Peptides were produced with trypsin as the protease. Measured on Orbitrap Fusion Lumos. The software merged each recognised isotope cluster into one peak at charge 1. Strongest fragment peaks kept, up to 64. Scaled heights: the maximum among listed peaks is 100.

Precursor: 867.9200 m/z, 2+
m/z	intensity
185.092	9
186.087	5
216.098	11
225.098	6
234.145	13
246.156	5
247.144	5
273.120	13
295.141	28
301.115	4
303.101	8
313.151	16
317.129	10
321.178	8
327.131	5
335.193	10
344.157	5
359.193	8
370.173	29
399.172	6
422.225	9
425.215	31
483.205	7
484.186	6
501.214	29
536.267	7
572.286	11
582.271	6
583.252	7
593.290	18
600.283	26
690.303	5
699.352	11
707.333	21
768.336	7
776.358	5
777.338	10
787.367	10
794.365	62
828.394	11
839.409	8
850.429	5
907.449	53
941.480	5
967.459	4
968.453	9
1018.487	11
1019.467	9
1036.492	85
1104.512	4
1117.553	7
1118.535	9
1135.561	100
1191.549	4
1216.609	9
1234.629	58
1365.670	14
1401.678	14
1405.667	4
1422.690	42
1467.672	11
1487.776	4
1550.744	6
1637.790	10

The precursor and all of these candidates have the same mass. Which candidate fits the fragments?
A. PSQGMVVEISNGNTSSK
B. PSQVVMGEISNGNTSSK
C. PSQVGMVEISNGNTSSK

Option A: PSQGMVVEISNGNTSSK.

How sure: 0.99
Labelled peaks:
234.15: y2
321.18: y3
422.23: y4
536.27: y5
593.29: y6
707.33: y7
794.37: y8
907.45: y9
1036.49: y10
1135.56: y11
1234.63: y12
1365.67: y13
1422.69: y14
1550.74: y15
1637.79: y16
185.09: b2
313.15: b3
370.17: b4
501.21: b5
600.28: b6
699.35: b7
828.39: b8
941.48: b9
690.30: y7-NH3
776.36: y8-H2O
777.34: y8-NH3
1018.49: y10-H2O
1019.47: y10-NH3
1117.55: y11-H2O
1118.54: y11-NH3
1216.61: y12-H2O
1405.67: y14-NH3
295.14: b3-H2O
483.21: b5-H2O
484.19: b5-NH3
582.27: b6-H2O
583.25: b6-NH3
572.29: a6
186.09: int QG
216.10: int SQ
273.12: int SQG
317.13: int QGM